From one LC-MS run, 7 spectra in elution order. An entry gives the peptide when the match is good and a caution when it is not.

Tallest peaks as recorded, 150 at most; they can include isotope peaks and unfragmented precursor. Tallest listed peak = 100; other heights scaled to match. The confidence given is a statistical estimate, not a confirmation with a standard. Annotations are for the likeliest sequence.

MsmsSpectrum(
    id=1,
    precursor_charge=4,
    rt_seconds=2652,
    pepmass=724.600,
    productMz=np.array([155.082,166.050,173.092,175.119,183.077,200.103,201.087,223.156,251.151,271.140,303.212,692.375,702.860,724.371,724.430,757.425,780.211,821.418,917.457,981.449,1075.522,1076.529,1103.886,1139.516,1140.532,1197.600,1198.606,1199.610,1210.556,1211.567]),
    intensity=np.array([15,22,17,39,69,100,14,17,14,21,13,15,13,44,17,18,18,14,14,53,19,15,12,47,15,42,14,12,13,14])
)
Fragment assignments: {"155.082": "int AT-H2O", "173.092": "int AT", "175.119": "y1", "183.077": "b2-NH3", "200.103": "b2", "201.087": "int AE", "271.140": "b3", "303.212": "y2", "692.375": "y5", "757.425": "y6-CH4SO", "821.418": "y6", "917.457": "y7-CH4SO", "981.449": "y7", "1075.522": "y9-CH4SO", "1076.529": "y9-CH4SO M+1", "1139.516": "y9", "1210.556": "y10", "1211.567": "y10 M+1"}
ID: AQAETGEIKGHYLNATAGTC(+57.02)EEM(+15.99)IKR at M+1 90%
Chemical formula: C120H196N36O43S2
Calculated mass: 2893.3698 Da
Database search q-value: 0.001

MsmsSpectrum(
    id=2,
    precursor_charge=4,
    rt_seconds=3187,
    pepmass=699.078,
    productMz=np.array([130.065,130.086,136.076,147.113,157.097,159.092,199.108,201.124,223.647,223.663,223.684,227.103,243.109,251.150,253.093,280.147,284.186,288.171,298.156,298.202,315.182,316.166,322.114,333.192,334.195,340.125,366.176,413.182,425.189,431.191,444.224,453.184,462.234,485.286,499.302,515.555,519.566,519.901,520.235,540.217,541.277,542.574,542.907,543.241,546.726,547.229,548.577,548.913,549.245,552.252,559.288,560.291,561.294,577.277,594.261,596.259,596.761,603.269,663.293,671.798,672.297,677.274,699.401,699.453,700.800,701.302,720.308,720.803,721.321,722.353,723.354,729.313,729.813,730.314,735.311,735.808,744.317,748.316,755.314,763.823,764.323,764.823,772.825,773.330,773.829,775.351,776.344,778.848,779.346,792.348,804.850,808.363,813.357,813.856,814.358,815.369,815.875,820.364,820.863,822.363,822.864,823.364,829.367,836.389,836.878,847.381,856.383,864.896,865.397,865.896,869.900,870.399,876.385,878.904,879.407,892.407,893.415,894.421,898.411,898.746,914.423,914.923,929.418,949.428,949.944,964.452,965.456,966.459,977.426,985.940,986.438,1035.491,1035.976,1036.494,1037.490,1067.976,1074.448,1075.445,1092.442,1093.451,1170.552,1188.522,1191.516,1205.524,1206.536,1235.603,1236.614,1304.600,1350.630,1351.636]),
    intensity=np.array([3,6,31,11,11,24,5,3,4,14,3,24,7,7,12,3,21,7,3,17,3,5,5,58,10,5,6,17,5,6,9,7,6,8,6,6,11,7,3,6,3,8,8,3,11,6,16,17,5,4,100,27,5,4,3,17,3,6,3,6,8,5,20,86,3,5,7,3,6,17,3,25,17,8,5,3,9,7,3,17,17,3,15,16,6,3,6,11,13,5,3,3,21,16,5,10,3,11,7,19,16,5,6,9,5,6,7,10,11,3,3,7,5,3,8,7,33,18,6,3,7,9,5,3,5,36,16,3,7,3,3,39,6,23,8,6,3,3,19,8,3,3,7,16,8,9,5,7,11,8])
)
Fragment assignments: {"130.086": "y1-NH3", "136.076": "immonium Y", "147.113": "y1", "157.097": "b2", "159.092": "immonium W", "199.108": "int PE-CO", "201.124": "int SI", "227.103": "int PE", "243.109": "int AGN", "251.150": "int LH", "253.093": "int HD", "280.147": "y4 2+", "315.182": "y2-H2O", "316.166": "y2-NH3", "322.114": "int HDS-H2O", "333.192": "y2", "334.195": "y2 M+1", "340.125": "int HDS", "366.176": "int DLH", "413.182": "int PEW", "444.224": "y3-H2O", "462.234": "y3", "519.566": "b15 3+", "519.901": "b15 3+ M+1", "520.235": "b15 3+ M+2", "541.277": "y4-H2O", "548.577": "b16 3+", "548.913": "b16 3+ M+1", "549.245": "b16 3+ M+2", "552.252": "b6", "559.288": "y4", "560.291": "y4 M+1", "561.294": "y4 M+2", "596.259": "b12 2+", "596.761": "b12 2+ M+1", "722.353": "y5", "723.354": "y5 M+1", "776.344": "b8", "778.848": "b15 2+", "779.346": "b15 2+ M+1", "813.357": "b16-H2O 2+", "813.856": "b16-H2O 2+ M+1", "814.358": "b16-H2O 2+ M+2", "820.364": "b24 3+", "822.363": "b16 2+", "822.864": "b16 2+ M+1", "823.364": "b16 2+ M+2", "829.367": "b9-H2O", "836.389": "y6", "847.381": "b9", "869.900": "b17-H2O 2+", "870.399": "b17-NH3 2+", "876.385": "y7-NH3", "878.904": "b17 2+", "879.407": "b17 2+ M+1", "893.415": "y7", "894.421": "y7 M+1", "914.423": "b18 2+", "914.923": "b18 2+ M+1", "949.944": "b19 2+", "964.452": "y8", "965.456": "y8 M+1", "966.459": "y8 M+2", "1035.491": "y9", "1036.494": "y9 M+1", "1037.490": "y9 M+2", "1191.516": "b12", "1235.603": "y11", "1236.614": "y11 M+1", "1304.600": "b13", "1350.630": "y12", "1351.636": "y12 M+1"}
ID: VGGSNHSHATQDLHDSIAAGNYPEWK at M+2 99%
Chemical formula: C120H175N37O41
Calculated mass: 2790.2746 Da
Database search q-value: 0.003

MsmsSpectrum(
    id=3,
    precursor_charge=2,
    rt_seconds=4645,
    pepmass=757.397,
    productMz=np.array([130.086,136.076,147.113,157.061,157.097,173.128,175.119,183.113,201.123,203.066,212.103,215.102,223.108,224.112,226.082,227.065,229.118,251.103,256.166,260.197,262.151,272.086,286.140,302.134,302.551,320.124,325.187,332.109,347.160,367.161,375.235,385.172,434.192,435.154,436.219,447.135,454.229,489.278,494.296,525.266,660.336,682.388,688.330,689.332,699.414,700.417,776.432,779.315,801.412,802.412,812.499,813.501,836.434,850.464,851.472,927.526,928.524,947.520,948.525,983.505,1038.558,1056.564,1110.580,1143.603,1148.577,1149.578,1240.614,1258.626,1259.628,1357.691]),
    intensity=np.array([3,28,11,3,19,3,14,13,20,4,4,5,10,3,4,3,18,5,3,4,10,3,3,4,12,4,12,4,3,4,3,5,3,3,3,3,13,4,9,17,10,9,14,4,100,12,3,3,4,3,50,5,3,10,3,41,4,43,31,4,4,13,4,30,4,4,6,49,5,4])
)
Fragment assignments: nothing assigned
ID: none found

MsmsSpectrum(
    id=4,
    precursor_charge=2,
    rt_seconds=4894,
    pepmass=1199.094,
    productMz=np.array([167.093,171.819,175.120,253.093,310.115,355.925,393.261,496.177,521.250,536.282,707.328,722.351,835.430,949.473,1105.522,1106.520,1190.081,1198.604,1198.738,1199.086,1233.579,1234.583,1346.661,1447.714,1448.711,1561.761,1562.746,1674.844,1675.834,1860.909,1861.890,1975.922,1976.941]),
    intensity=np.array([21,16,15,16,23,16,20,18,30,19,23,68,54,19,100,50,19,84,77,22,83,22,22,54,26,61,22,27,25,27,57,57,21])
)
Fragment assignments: {"175.120": "y1", "253.093": "int HN(+0.98)", "310.115": "int GHN(+0.98)", "521.250": "y4", "536.282": "b5", "707.328": "y5", "722.351": "b7", "835.430": "b8", "949.473": "b9", "1105.522": "y9", "1106.520": "y9 M+1", "1190.081": "parent-NH3 2+", "1233.579": "y10", "1234.583": "y10 M+1", "1346.661": "y11", "1447.714": "y12", "1448.711": "y12 M+1", "1561.761": "y13", "1674.844": "y14", "1675.834": "y14 M+1", "1860.909": "y16", "1975.922": "y17", "1976.941": "y17 M+1"}
ID: LLGHN(+0.98)GEINTIQGNLNWMQSR at M+1 90%
Chemical formula: C102H162N32O33S
Calculated mass: 2395.1703 Da

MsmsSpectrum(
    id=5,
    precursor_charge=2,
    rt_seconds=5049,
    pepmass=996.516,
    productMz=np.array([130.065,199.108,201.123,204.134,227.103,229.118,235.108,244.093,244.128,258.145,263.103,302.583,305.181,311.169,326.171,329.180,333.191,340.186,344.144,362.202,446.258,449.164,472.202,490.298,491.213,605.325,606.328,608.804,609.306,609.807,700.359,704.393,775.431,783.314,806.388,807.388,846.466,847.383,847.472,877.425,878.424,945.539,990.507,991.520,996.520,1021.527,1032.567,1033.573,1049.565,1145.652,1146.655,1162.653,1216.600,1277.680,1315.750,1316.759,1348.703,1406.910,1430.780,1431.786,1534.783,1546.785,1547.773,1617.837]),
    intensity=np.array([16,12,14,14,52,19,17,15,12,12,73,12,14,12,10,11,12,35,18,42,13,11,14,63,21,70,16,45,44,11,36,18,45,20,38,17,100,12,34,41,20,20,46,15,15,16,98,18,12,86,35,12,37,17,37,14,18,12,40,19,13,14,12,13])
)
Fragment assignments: {"201.123": "int LS", "204.134": "y2", "229.118": "int DI", "235.108": "a2", "244.093": "int AN(+0.98)G", "244.128": "int DK", "258.145": "int SVA", "263.103": "b2", "305.181": "y3", "329.180": "int SVAA", "344.144": "int DID", "362.202": "y4", "490.298": "y5", "491.213": "b4", "605.325": "y6", "606.328": "y6 M+1", "704.393": "y7", "775.431": "y8", "846.466": "y9", "847.383": "b8", "847.472": "y9 M+1", "945.539": "y10", "996.520": "parent 2+", "1032.567": "y11", "1033.573": "y11 M+1", "1145.652": "y12", "1146.655": "y12 M+1", "1315.750": "y14", "1316.759": "y14 M+1", "1430.780": "y15", "1431.786": "y15 M+1"}
ID: FDIDAN(+0.98)GILSVAAVDKGTGK 90%
Chemical formula: C87H142N22O31
Calculated mass: 1991.0211 Da

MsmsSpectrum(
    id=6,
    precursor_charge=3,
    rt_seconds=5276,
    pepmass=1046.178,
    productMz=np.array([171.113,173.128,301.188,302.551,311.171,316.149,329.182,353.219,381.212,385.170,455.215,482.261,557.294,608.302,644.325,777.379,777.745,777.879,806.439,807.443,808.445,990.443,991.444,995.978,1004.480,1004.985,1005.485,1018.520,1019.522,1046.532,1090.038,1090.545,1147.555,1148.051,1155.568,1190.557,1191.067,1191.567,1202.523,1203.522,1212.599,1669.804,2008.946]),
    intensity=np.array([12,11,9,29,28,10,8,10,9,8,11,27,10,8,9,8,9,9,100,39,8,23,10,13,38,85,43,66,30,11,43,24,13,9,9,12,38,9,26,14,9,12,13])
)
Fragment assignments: {"171.113": "b2", "301.188": "a4", "311.171": "b4-H2O", "316.149": "int SLD", "329.182": "b4", "381.212": "y3", "455.215": "int PLED", "482.261": "y4", "557.294": "b6", "644.325": "b7", "777.379": "y14 2+", "777.879": "y14 2+ M+1", "806.439": "y7", "807.443": "y7 M+1", "808.445": "y7 M+2", "1004.480": "y18 2+", "1004.985": "y18 2+ M+1", "1005.485": "y18 2+ M+2", "1018.520": "y9", "1019.522": "y9 M+1", "1155.568": "y10", "1190.557": "y22 2+", "1212.599": "y11"}
ID: LGASLDSISN(+0.98)GIPLEDFGHGHPDPNLTYAK 90%
Chemical formula: C139H210N36O47
Calculated mass: 3135.5149 Da

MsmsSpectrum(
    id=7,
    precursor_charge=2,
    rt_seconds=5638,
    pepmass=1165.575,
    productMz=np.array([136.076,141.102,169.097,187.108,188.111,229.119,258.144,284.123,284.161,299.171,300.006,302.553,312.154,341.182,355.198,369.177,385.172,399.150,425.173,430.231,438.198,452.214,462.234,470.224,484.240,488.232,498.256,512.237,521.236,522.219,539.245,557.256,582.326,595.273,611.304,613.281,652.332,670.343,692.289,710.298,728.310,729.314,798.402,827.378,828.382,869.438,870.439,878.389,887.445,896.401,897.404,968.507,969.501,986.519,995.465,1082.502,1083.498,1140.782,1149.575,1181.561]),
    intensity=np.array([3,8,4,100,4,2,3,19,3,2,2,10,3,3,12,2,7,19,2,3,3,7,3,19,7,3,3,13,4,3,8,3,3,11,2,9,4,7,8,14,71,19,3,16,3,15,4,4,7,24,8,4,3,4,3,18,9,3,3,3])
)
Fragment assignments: {"136.076": "immonium Y", "169.097": "y2-H2O", "187.108": "y2", "188.111": "y2 M+1", "229.119": "int DL", "258.144": "y3", "284.123": "int PAD", "299.171": "int QAV", "355.198": "y4", "369.177": "b4-H2O", "385.172": "int TDPA", "399.150": "int PADD", "430.231": "int TSIQ", "452.214": "y5-H2O", "462.234": "int QAVY", "470.224": "y5", "488.232": "b5", "512.237": "int PADDL", "557.256": "b6-H2O", "613.281": "int PADDLT", "670.343": "b7-H2O", "798.402": "b8-H2O", "869.438": "b9-H2O", "870.439": "b9-H2O M+1", "887.445": "b9", "896.401": "y9-H2O", "897.404": "y9-H2O M+1", "968.507": "b10-H2O", "986.519": "b10", "1082.502": "y11", "1083.498": "y11 M+1", "1149.575": "b11", "1181.561": "y12"}
ID: EGSITSIQAVYVPADDLTDPAPA 90%
Chemical formula: C102H160N24O38
Calculated mass: 2329.1325 Da
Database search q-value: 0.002

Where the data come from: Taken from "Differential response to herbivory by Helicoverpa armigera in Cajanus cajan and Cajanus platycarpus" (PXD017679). The sample was prepared from Cajanus cajan. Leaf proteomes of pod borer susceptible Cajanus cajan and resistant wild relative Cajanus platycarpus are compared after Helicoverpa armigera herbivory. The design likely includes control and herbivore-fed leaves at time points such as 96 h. Sample details: material: leaf. Proteins were digested with trypsin. MS instrument: Q Exactive HF.